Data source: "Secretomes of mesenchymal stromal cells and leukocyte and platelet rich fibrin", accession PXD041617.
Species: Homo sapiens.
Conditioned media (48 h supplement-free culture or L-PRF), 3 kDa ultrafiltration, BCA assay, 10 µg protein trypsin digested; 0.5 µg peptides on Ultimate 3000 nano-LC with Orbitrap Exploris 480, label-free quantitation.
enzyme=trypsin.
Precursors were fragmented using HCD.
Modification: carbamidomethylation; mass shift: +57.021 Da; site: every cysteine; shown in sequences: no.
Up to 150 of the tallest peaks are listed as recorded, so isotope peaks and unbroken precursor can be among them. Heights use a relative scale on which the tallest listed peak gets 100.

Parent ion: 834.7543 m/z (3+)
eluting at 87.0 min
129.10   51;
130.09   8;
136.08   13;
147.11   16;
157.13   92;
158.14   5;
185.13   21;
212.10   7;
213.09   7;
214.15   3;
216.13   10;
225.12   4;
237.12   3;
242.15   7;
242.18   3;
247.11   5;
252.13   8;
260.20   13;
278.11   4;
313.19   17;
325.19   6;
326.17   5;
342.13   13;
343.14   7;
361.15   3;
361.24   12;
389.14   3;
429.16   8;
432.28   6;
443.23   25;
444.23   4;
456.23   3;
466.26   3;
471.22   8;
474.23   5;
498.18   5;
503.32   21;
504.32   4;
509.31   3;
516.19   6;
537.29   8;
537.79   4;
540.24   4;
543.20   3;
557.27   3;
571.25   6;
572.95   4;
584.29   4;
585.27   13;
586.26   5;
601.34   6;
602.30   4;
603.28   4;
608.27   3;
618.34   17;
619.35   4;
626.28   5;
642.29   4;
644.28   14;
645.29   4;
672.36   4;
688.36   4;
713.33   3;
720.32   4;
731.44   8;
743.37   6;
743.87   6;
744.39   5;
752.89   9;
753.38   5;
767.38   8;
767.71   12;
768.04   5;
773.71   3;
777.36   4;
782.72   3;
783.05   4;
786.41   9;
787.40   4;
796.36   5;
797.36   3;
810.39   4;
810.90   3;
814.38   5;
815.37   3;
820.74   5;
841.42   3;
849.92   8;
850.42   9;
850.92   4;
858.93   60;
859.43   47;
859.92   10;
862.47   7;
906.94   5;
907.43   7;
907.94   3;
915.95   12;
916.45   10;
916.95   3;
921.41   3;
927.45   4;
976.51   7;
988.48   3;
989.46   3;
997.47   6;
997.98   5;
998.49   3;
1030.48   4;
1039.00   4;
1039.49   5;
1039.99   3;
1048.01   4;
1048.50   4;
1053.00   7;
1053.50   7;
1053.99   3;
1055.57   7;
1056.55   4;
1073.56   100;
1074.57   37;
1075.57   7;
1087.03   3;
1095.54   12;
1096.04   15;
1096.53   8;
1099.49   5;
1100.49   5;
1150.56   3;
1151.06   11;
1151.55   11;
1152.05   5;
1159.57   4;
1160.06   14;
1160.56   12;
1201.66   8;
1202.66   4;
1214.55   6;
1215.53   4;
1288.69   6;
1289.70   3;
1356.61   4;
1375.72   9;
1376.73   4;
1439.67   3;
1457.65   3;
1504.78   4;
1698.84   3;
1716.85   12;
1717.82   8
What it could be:
- AIQLT(-h2o)YNPDESSKPNMIDAATLK, probability 90%
Modified residues: dehydration on T5 | Chemical formula: C109H176N28O37S | Precursor error: -2.4 ppm | Matched intensity: 73% | Source protein: Fibrinogen gamma chain (FGG, P02679) | Protein positions: 89-111 | Protein's organism: Homo sapiens | Measured neutral mass: 2501.241 Da
Ions assigned: y1 = 147.11, y2 = 260.20, y3 = 361.24, y4 = 432.28, y5 = 503.32, y6 = 618.34, y7 = 731.44, y8 = 862.47, y9 = 976.51, y10 = 1073.56, y10 2+ = 537.29, y11 = 1201.66, y11 2+ = 601.34, y12 = 1288.69, y13 = 1375.72, y13 2+ = 688.36, y14 = 1504.78, y14 2+ = 752.89, y15 2+ = 810.39, y16 = 1716.85, y16 2+ = 858.93, y17 2+ = 915.95, y18 2+ = 997.47, y19 2+ = 1039.00, y20 2+ = 1095.54, y21 2+ = 1159.57, b2 = 185.13, b3 = 313.19, b5 = 509.31, b6 = 672.36, b7 = 786.41, b11 = 1214.55, y1-H2O = 129.10, y1-NH3 = 130.09, y10-H2O = 1055.57, y10-NH3 = 1056.55, y16-H2O = 1698.84, y16-H2O 2+ = 849.92, y17-H2O 2+ = 906.94, y17-NH3 2+ = 907.43, y18-H2O 2+ = 988.48, y19-NH3 2+ = 1030.48, y20-NH3 2+ = 1087.03, y21-H2O 2+ = 1150.56, y21-NH3 2+ = 1151.06, a2 = 157.13, internal NP = 212.10, internal PD = 213.09, internal IQ-CO = 214.15, internal SK = 216.13, internal IQ = 242.15, internal T(-h2o)Y = 247.11, internal YN = 278.11, internal QLT(-h2o) = 325.19, internal PDE = 342.13, internal PNM = 343.14, internal T(-h2o)YN = 361.15, internal PDES = 429.16, internal LT(-h2o)YN = 474.23, internal PDESS = 516.19, internal PNMIDA = 642.29, imm(Y) = 136.08, a2 M+1 = 158.14, y5 M+1 = 504.32, y10 2+ M+1 = 537.79, y6 M+1 = 619.35, y14 2+ M+1 = 753.38, y15 2+ M+1 = 810.90, y16-H2O 2+ M+1 = 850.42, y16-H2O 2+ M+2 = 850.92, y16 2+ M+1 = 859.43, y16 2+ M+2 = 859.92, y17-NH3 2+ M+1 = 907.94, y17 2+ M+1 = 916.45, y17 2+ M+2 = 916.95, y18 2+ M+1 = 997.98, y10 M+1 = 1074.57, y10 M+2 = 1075.57, y20 2+ M+1 = 1096.04, y21-NH3 2+ M+1 = 1151.55, y21-NH3 2+ M+2 = 1152.05, y11 M+1 = 1202.66, y12 M+1 = 1289.70, y13 M+1 = 1376.73